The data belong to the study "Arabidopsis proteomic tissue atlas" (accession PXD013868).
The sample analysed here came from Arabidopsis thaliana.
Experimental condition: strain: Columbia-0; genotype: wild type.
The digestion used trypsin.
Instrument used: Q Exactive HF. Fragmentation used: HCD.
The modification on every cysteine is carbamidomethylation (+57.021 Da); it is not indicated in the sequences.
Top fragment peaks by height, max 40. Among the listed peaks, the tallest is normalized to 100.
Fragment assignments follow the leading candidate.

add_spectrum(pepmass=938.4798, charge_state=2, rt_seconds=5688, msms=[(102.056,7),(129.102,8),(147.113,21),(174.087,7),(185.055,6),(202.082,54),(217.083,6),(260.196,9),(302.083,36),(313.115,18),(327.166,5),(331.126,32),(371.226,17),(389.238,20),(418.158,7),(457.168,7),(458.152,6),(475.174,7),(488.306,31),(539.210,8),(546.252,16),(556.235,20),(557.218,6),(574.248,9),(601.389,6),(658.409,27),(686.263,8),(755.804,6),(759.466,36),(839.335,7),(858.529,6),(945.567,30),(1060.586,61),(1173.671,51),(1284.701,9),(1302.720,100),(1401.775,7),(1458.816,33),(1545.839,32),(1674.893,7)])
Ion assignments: 147.113 y1 | 260.196 y2 | 389.238 y3 | 488.306 y4 | 601.389 y5 | 658.409 y6 | 759.466 y7 | 858.529 y8 | 945.567 y9 | 1060.586 y10 | 1173.671 y11 | 1302.720 y12 | 1401.775 y13 | 1458.816 y14 | 1545.839 y15 | 1674.893 y16 | 202.082 b2 | 331.126 b3 | 418.158 b4 | 475.174 b5 | 574.248 b6 | 129.102 y1-H2O | 371.226 y3-H2O | 1284.701 y12-H2O | 185.055 b2-NH3 | 313.115 b3-H2O | 457.168 b5-H2O | 458.152 b5-NH3 | 556.235 b6-H2O | 557.218 b6-NH3 | 686.263 b7-NH3 | 174.087 a2 | 546.252 a6 | 217.083 SE internal | 102.056 imm. E
Hits:
* NSESGVELDSVTGLVELK (99%)
Mass error: -1.2 ppm
Bonds covered: 16 of 17
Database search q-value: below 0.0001
Order not fixed by the main ion series: N1-S2